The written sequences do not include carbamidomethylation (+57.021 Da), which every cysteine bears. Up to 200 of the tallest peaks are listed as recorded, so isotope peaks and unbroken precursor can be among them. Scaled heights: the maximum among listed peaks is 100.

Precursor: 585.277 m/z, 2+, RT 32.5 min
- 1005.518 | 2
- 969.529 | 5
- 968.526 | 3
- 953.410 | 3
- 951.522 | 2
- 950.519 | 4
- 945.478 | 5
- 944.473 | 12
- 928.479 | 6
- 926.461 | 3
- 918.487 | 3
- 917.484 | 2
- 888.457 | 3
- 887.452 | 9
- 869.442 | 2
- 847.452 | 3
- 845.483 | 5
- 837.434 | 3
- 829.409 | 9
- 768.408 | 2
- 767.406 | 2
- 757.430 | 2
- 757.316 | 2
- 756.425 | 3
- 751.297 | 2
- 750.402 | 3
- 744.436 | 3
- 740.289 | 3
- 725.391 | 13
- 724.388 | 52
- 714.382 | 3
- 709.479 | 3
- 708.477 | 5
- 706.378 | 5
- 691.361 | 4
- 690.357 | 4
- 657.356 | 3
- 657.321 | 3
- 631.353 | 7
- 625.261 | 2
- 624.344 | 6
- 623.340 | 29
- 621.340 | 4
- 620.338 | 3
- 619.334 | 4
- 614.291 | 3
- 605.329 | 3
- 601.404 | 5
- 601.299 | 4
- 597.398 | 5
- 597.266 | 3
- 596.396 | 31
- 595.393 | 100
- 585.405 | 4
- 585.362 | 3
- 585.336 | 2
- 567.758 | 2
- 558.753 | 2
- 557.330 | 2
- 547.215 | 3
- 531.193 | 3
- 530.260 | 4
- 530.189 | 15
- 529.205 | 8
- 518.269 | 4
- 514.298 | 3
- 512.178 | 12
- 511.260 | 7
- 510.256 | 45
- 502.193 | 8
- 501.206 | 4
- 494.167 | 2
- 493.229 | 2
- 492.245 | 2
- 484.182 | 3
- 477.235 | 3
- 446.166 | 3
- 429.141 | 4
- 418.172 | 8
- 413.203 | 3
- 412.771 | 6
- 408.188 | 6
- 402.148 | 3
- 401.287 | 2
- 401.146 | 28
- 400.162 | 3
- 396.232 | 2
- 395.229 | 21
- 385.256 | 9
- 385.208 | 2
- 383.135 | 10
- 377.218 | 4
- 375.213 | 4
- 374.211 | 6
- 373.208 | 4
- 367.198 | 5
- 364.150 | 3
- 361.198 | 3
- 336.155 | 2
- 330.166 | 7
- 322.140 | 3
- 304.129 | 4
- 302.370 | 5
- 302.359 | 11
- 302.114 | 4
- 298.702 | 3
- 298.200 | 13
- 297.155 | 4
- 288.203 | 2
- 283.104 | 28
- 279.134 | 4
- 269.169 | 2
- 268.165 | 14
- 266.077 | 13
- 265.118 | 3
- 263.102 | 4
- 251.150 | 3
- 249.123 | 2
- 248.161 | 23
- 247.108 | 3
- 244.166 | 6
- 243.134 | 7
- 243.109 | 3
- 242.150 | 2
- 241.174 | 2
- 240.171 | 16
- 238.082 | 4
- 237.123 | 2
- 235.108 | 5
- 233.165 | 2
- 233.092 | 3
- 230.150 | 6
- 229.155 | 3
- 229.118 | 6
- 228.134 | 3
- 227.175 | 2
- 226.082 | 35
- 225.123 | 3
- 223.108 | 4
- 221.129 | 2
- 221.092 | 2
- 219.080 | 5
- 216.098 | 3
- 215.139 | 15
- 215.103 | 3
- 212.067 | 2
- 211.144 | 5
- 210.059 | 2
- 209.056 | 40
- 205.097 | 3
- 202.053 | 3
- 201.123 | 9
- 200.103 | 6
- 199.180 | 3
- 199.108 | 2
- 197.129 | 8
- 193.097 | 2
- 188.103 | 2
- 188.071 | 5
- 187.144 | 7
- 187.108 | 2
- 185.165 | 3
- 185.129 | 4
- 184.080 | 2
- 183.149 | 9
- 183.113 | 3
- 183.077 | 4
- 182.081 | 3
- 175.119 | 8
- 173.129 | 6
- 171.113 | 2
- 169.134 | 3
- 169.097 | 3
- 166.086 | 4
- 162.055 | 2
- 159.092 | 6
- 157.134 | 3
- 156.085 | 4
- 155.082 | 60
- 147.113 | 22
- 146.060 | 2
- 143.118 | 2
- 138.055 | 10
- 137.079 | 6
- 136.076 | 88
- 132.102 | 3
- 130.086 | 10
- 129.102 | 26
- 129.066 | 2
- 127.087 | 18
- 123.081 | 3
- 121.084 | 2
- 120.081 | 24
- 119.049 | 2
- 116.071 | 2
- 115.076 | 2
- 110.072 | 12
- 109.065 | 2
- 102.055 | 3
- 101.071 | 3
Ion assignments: 147.11 y1 +K; 248.16 y2 +T; 395.23 y3 +F; 510.26 y4 +D; 623.34 y5 +I; 724.39 y6 +T; 887.45 y7 +Y; 944.47 y8 +G; 226.08 b2 +[Gln->pyro-Glu]-QN; 283.10 b3 +G; 446.17 b4 +Y; 547.22 b5 +T; 129.10 y1-H2O; 130.09 y1-NH3; 230.15 y2-H2O; 377.22 y3-H2O; 492.25 y4-H2O; 493.23 y4-NH3; 605.33 y5-H2O; 706.38 y6-H2O; 869.44 y7-H2O; 926.46 y8-H2O; 209.06 b2-NH3; 266.08 b3-NH3; 429.14 b4-NH3; 529.21 b5-H2O; 530.19 b5-NH3; 757.32 b7-H2O; 418.17 a4; 187.14 internal TI-CO; 193.10 internal GY-CO; 197.13 internal TI-H2O; 201.12 internal ID-CO; 215.14 internal TI; 221.09 internal GY; 221.13 internal FT-CO; 229.12 internal ID; 235.11 internal DF-CO; 237.12 internal YT-CO; 247.11 internal YT-H2O; 249.12 internal FT; 263.10 internal DF; 265.12 internal YT; 304.13 internal GYT-H2O; 322.14 internal GYT; 330.17 internal TID; 364.15 internal DFT; 477.24 internal TIDF; 101.07 imm Q; 120.08 imm F; 136.08 imm Y; 121.08 imm F iso1; 137.08 imm Y iso1; 210.06 b2-NH3 iso1; 396.23 y3 iso1; 511.26 y4 iso1; 531.19 b5-NH3 iso1; 624.34 y5 iso1; 725.39 y6 iso1; 888.46 y7 iso1; 945.48 y8 iso1
Leading candidate: [Gln->pyro-Glu]-QNGYTIDFTK (prob. 0.99)
Matched intensity: 47%
Cleavages seen: 8 of 9
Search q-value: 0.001
Neutral mass: 1168.539 Da

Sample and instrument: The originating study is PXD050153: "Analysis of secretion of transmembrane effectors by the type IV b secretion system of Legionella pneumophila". The sample is from Legionella pneumophila. The digest was prepared with trypsin. How were the spectra acquired? On Q Exactive, using HCD.